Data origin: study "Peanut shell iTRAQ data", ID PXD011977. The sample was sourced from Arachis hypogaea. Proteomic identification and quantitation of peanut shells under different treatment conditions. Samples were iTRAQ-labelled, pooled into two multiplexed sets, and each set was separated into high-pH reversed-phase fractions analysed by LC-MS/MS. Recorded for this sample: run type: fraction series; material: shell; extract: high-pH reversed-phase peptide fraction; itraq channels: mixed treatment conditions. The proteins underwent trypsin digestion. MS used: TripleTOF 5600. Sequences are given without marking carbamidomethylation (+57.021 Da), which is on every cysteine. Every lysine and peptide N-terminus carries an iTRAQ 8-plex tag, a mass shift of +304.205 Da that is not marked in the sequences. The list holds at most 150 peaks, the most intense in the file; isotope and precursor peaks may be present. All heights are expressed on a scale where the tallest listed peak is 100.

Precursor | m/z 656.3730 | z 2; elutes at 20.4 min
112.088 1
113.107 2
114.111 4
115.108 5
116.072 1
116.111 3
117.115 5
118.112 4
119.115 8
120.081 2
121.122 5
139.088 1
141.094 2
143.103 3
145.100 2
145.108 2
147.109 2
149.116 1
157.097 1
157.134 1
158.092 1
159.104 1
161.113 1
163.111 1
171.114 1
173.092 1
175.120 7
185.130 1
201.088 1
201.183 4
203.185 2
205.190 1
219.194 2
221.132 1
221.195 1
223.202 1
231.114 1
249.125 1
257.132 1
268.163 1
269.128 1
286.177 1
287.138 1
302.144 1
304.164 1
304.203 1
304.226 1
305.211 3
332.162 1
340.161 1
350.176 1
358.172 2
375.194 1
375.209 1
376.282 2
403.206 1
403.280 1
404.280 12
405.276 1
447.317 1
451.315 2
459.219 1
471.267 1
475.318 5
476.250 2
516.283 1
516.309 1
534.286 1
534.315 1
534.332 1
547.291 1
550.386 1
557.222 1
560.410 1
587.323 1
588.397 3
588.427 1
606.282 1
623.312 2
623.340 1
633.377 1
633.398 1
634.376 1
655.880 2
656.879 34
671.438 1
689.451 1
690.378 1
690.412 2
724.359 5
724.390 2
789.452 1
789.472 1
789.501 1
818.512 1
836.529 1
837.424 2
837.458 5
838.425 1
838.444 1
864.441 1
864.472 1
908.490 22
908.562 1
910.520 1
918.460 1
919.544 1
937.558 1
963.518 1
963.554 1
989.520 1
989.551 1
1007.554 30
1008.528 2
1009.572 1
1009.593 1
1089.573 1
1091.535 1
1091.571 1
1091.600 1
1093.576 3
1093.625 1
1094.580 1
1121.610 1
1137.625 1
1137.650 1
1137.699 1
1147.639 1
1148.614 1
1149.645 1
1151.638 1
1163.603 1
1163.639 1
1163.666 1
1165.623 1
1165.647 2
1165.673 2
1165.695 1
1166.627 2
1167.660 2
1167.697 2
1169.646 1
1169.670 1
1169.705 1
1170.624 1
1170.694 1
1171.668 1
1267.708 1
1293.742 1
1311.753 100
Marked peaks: 175.12: y1 +R, 304.16: y2 +E, 375.19: y3 +A, 476.25: y4 +T, 623.31: y5 +F, 724.36: y6 +T, 837.46: y7 +L, 908.49: y8 +A, 404.28: b1 +V, 475.32: b2 +A, 588.40: b3 +L, 689.45: b4 +T, 836.53: b5 +F, 937.56: b6 +T, 1137.65: b8 +AE, 158.09: y1-NH3, 287.14: y2-NH3, 358.17: y3-NH3, 459.22: y4-NH3, 606.28: y5-NH3, 671.44: b4-H2O, 818.51: b5-H2O, 919.54: b6-H2O, 376.28: a1, 447.32: a2, 560.41: a3, 1311.75: parent, 268.16: ALT-H2O internal, 286.18: ALT internal, 112.09: imm R-NH3, 305.21: tag ion, 113.11: reporter, 114.11: reporter, 115.11: reporter, 116.11: reporter, 117.12: reporter, 118.11: reporter, 119.12: reporter, 121.12: reporter
Interpretation: VALTFTAER
Probability correct: 99%
Modifications: only the fixed ones
Calculated monoisotopic mass: 1310.7501 Da
Mass error: -14.2 ppm
Neutral mass: 1310.731 Da
Stretches of unproven order: none